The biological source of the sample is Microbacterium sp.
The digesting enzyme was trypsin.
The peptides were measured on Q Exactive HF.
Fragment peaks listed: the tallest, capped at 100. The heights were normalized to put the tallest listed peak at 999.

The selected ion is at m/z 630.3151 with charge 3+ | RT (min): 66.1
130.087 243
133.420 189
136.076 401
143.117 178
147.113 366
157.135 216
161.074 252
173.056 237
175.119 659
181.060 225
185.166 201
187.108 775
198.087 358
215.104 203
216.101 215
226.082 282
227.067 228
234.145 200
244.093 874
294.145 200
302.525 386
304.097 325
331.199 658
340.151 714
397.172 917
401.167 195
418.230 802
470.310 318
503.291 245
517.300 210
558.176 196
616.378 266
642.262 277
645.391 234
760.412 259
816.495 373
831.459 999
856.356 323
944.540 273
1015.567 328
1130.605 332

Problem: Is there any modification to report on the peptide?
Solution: None to report.

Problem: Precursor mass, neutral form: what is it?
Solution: A neutral mass of 1887.923 Da follows from (m/z − 1.00728) × 3.

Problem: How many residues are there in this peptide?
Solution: Residue count: 18.

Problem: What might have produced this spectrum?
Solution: QDLGMDVDALADKVSPSK
Reliability: 0.99

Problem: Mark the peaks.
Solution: {"130.087": "y1-NH3", "147.113": "y1", "187.108": "int VS", "215.104": "int DV", "216.101": "a2", "226.082": "b2-H2O", "227.067": "b2-NH3", "234.145": "y2", "244.093": "b2", "304.097": "int GMD", "331.199": "y3", "340.151": "b3-NH3", "397.172": "b4-NH3", "401.167": "int DVDA", "418.230": "y4", "517.300": "y5", "642.262": "b6-H2O", "645.391": "y6", "760.412": "y7", "831.459": "y8", "856.356": "b8-H2O", "944.540": "y9", "1015.567": "y10", "1130.605": "y11"}

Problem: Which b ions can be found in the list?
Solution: b2.

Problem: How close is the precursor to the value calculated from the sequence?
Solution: The m/z calculates to 630.3155, so the error is -0.7 ppm.

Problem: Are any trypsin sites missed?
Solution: 1 left uncut: after K13.